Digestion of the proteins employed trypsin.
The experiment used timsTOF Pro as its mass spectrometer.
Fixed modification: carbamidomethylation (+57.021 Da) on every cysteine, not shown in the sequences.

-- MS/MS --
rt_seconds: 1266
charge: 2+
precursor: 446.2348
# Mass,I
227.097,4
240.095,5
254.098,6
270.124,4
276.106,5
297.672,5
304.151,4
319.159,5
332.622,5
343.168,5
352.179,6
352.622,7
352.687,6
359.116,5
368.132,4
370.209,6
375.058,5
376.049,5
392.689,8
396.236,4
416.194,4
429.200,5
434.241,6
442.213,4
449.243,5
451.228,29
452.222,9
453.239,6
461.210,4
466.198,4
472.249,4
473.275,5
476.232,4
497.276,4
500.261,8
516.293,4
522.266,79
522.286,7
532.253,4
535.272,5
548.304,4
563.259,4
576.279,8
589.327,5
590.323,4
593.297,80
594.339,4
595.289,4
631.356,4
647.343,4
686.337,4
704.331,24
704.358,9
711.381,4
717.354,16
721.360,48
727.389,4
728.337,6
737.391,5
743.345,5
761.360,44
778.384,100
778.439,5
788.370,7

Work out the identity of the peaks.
{"451.228": "y_3", "522.266": "y_4", "593.297": "y_5", "721.360": "y_6", "778.384": "y_7", "370.209": "b_4", "717.354": "b_7", "576.279": "y_5-NH3", "704.331": "y_6-NH3", "352.179": "y_6-H2O(2+)", "761.360": "y_7-NH3"}

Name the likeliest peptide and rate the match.
LGQAAFER (99%)